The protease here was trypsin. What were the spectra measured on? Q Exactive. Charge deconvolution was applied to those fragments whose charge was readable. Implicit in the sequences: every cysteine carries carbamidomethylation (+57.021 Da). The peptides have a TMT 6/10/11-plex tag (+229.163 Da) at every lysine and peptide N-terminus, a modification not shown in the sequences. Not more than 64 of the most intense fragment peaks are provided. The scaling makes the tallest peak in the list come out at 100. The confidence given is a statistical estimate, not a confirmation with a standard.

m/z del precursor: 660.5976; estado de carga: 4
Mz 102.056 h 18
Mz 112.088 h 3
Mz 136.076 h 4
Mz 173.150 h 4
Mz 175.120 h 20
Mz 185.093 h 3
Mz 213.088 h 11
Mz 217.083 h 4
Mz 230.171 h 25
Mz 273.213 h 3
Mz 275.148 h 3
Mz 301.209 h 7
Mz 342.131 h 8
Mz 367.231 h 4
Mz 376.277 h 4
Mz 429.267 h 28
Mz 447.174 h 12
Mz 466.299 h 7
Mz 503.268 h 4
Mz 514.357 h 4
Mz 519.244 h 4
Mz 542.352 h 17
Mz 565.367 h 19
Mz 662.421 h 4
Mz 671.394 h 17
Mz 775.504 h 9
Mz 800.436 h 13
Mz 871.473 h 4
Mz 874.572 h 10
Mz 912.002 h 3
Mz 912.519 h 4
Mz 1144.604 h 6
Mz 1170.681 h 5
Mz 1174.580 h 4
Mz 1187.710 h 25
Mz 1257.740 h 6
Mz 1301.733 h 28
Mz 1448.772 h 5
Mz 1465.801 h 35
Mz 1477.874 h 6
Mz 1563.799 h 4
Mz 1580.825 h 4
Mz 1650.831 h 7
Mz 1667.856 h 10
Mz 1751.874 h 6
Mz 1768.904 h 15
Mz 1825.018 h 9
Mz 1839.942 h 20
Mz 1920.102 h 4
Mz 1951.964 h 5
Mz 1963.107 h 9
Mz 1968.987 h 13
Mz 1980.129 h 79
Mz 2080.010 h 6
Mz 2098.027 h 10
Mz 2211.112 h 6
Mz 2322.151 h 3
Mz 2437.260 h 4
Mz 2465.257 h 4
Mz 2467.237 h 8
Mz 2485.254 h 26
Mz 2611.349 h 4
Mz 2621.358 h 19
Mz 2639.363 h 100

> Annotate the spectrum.
102.056 is E immonium, 112.088 is R-NH3 immonium, 136.076 is Y immonium, 175.120 is y1, 230.171 is intact tag, 273.213 is a1, 301.209 is b1, 429.267 is b2, 514.357 is a3, 542.352 is b3, 671.394 is b4, 800.436 is b5, 871.473 is b6, 1170.681 is y7-NH3, 1174.580 is b9, 1187.710 is y7, 1448.772 is y9-NH3, 1465.801 is y9, 1563.799 is y10-NH3, 1580.825 is y10, 1650.831 is y11-NH3, 1667.856 is y11, 1751.874 is y12-NH3, 1768.904 is y12, 1839.942 is y13, 1951.964 is y14-NH3, 1968.987 is y14, 2080.010 is y15-H2O, 2098.027 is y15, 2211.112 is y16, 2322.151 is y17-NH3, 2437.260 is a17, 2465.257 is b17, 2639.363 is parent

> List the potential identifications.
AQIEEATSDYDREKLQER
Confidence: 0.99

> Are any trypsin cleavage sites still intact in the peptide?
The sequence shows 2: after R12 and K14.

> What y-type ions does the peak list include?
y1, y7, y9, y10, y11, y12, y13, y14, y15 and y16.

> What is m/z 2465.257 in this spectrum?
m/z 2465.257 is due to b17, that is, the first 17 residues (AQIEEATSDYDREKLQE), charge 1+.